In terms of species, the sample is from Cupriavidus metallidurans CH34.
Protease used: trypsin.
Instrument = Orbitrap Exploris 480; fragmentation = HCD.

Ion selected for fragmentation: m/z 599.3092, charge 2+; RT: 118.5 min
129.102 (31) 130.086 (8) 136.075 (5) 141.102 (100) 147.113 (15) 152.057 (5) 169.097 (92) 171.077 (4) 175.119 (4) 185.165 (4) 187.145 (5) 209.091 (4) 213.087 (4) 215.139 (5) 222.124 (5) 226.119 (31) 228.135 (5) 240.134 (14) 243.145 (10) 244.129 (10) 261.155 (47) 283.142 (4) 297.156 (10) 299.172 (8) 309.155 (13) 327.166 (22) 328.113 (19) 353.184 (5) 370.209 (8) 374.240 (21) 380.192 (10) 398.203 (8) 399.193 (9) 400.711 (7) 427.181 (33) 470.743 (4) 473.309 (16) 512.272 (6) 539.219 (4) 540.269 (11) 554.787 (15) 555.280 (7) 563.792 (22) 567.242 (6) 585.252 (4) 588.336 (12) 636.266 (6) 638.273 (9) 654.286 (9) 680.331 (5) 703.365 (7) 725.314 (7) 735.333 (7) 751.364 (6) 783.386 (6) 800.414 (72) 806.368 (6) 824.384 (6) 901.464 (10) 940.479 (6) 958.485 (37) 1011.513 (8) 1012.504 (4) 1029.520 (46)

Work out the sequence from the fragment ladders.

The precursor's neutral mass is 1196.604 Da, given m/z 599.3092 and charge 2+.

Reading the y ions from the C-terminus, with water plus a proton (19.018) as the start:
y1 147.113: +128.095 = K
y2 261.155: +114.042 = N
y3 374.240: +113.085 = L/I
y4 473.309: +99.069 = V
y5 588.336: +115.027 = D
y6 703.365: +115.029 = D
y7 800.414: +97.049 = P
y8 901.464: +101.050 = T
y9 958.485: +57.021 = G
y10 1029.520: +71.035 = A
Spacing between the final y ion and MH+: 168.09 = a gap that may be A + P (this step gives no order)

b ions in order from the N-terminus, measured from a proton (1.007):
b2 169.097: +168.090 = a gap that may be A + P (this step gives no order)
b3 240.134: +71.037 = A
b4 297.156: +57.022 = G
b5 398.203: +101.047 = T
b? 725.314: +327.111 = a gap of unknown composition
b? 824.384: +99.070 = V
Step from the final b ion to the whole peptide (MH+ - H2O): 355.22 = a gap of unknown composition

Together the steps give [gap 168.090]AGTPDDVLNK, with each open stretch written as its mass. I and L are not distinguished.

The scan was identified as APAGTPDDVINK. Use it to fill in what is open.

Gap 168.090 -> AP (168.090)
The whole peptide comes to 1196.604 Da, against 1196.604 measured.

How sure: 0.99
Peaks accounted for:
a2 141.102
b2 169.097
y7 800.414
y2 261.155
y10 1029.520
y9 958.485
int. PDDV 427.181
int. PAG 226.119
y1-H2O 129.102
y11++ 563.792
int. PAGT 327.166
y3 374.240
int. PDD 328.113
y4 473.309
y11-H2O++ 554.787
y1 147.113
b3 240.134
y5 588.336
int. PDDVI 540.269
y2-H2O 243.145
b4 297.156
y2-NH3 244.129
b5-H2O 380.192
y8 901.464
a5 370.209
b5 398.203
y10-H2O 1011.513
y1-NH3 130.086
y11-NH3++ 555.280
b8 725.314
y6 703.365
y7++ 400.711
b9 824.384
y9-H2O 940.479
b9-H2O 806.368
y7-NH3 783.386
b3-H2O 222.124
int. IN 228.135
y10-NH3 1012.504
y9-H2O++ 470.743
int. PD 213.087